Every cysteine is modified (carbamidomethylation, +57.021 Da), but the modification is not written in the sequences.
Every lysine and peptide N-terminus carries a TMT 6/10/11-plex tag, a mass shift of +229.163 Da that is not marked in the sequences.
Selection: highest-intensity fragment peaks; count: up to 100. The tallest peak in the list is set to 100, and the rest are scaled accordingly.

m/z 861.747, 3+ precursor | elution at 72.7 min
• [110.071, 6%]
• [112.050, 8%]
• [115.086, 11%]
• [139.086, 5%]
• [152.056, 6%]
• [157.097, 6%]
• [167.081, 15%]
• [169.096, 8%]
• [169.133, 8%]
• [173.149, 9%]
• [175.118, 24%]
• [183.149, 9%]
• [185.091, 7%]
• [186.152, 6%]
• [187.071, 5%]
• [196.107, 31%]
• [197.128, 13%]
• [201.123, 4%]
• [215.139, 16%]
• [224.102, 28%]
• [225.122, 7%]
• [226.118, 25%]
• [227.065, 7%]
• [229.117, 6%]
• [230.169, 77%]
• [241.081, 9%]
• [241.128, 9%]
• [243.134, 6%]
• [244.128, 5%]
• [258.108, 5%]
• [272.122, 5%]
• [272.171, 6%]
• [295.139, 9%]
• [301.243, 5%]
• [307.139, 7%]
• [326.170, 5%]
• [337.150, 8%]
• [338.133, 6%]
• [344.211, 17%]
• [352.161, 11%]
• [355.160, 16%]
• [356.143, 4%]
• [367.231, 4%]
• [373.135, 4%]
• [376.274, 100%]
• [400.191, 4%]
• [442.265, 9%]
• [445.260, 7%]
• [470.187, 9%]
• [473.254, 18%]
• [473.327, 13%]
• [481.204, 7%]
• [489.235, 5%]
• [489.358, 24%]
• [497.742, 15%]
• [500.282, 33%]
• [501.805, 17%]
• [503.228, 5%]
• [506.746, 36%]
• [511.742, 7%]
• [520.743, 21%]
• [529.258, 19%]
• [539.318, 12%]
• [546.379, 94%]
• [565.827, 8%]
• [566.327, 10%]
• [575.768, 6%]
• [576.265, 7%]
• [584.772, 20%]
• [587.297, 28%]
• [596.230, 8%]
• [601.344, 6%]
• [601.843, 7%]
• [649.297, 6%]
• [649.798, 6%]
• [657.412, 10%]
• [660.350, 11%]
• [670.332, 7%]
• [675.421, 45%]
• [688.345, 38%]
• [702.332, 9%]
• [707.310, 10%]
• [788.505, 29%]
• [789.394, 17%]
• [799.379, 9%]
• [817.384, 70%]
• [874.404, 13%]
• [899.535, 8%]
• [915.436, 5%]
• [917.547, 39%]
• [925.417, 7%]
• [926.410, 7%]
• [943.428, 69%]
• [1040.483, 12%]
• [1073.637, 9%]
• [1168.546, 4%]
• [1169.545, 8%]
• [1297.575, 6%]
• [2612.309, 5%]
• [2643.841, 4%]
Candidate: NENTEGS(ph)PQEDGVELEGLK (99%)
PTMs: phosphorylation on S7; Elemental formula: C99[13C]8H174N25[15N]2O44P; Monoisotopic mass: 2582.2155 Da; Matched intensity: 59%; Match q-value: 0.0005; Protein match: DNA topoisomerase 2-alpha (TOP2A, P11388); Protein positions: 1241-1259; Organism: Homo sapiens; Order taken from the database: S7-D11, G12-V13
Peak assignments:
m/z 157.10: int(GV)
m/z 187.07: int(EG)
m/z 201.12: int(VE-CO)
m/z 215.14: int(EL-CO)
m/z 225.12: int(EL-H2O)
m/z 226.12: int(PQ)
m/z 229.12: int(VE)
m/z 230.17: intact tag
m/z 243.13: int(EL)
m/z 258.11: int(QE)
m/z 272.12: int(DGV)
m/z 337.15: int(PQE-H2O)
m/z 344.21: b1
m/z 355.16: int(PQE)
m/z 373.14: int(QED)
m/z 376.27: y1
m/z 445.26: a2
m/z 470.19: int(PQED)
m/z 473.25: b2
m/z 489.36: y2
m/z 546.38: y3
m/z 587.30: b3
m/z 657.41: y4-H2O
m/z 660.35: a4
m/z 670.33: b4-H2O
m/z 675.42: y4
m/z 688.35: b4
m/z 788.51: y5
m/z 789.39: a5
m/z 799.38: b5-H2O
m/z 817.38: b5
m/z 874.40: b6
m/z 899.54: y6-H2O
m/z 917.55: y6
m/z 943.43: b7-H3PO4
m/z 1040.48: b8-H3PO4
m/z 1073.64: y8
m/z 1168.55: b9-H3PO4
m/z 1297.58: b10-H3PO4

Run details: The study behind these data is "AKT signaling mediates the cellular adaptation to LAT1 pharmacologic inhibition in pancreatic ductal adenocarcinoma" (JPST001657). The origin of the sample is Homo sapiens. The sample was digested using trypsin. Analysis was carried out on Q Exactive.